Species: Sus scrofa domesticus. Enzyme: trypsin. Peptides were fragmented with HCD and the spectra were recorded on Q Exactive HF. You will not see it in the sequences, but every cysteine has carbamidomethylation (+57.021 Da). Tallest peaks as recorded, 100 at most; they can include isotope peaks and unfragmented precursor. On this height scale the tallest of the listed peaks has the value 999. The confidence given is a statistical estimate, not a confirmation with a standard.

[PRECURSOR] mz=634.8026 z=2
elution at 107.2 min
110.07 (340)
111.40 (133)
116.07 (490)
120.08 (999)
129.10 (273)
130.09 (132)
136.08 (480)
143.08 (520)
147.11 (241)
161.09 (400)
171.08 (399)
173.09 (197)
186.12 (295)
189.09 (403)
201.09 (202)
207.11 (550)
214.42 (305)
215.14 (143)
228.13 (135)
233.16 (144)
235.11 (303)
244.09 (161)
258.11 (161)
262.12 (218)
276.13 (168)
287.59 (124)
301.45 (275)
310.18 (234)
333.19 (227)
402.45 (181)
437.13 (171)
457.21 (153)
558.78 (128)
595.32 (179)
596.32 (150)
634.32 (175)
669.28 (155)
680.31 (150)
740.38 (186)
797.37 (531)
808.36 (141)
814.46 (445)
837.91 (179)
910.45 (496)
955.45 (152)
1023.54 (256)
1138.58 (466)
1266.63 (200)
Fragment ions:
ion	m/z
y1	147.11
y2	333.19
y5	680.31
y6	808.36
y7	955.45
b2	201.09
y1-H2O	129.10
y1-NH3	130.09
a2	173.09
immonium F	120.08
Proposed peptides: {"EAIFQDTMWK": "confident, 99%"}
Precursor error: -0.0 ppm | Share of listed intensity explained: 21% | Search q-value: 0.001 | Protein match: Pulmonary surfactant-associated protein B (SFTPB, A0A4X1W031) | Protein's organism: Sus scrofa | Neutral mass: 1267.591 Da | Order not shown by the fragments: E1-A2, D6-M8
Another precursor seems to contribute: STSFNVQDLLSDREYK (3+, m/z 634.65): b2 189.09, y2 310.18, y4 595.32, y6 797.37, y8 1023.54, y9 1138.58, y10 1266.63